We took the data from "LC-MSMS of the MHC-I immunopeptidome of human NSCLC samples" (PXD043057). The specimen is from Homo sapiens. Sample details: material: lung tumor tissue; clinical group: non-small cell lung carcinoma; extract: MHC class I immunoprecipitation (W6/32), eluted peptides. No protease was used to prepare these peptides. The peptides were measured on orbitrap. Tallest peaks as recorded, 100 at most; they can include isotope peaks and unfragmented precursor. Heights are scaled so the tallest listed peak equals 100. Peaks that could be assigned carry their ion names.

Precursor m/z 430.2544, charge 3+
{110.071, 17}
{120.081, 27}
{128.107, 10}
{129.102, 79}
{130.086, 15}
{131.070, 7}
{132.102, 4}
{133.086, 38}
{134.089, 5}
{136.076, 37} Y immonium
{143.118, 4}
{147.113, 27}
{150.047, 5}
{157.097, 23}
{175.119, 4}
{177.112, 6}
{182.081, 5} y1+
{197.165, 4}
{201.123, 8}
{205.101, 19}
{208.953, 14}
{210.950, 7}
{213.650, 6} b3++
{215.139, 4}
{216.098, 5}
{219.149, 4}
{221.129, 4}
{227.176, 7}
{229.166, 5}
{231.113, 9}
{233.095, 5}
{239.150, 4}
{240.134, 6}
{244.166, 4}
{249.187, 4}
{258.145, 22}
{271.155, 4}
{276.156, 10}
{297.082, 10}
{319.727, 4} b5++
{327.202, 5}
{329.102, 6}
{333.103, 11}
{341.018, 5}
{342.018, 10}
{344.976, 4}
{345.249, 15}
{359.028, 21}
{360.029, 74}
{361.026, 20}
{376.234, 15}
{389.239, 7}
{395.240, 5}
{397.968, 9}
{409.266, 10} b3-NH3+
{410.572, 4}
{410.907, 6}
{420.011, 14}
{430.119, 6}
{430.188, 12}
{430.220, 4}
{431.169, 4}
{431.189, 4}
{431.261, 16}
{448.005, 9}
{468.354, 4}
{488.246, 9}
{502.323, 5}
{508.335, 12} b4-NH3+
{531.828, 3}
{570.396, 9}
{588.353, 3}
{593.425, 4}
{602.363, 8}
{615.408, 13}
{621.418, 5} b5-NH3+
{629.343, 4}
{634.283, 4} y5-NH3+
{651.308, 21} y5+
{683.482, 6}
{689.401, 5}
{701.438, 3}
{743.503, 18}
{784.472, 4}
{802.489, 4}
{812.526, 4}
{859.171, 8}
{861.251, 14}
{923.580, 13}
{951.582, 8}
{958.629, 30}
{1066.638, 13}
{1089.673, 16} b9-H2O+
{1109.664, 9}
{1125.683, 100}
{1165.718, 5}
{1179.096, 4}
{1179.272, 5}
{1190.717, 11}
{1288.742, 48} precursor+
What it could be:
1. RLRVLPSERY (90%)
Modifications: none
Molecular formula: C57H97N19O15
Theoretical neutral mass: 1287.7412 Da
Error: +0.2 ppm
Explained intensity: 14%
Cleavages seen: 3 of 9
Neutral mass: 1287.741 Da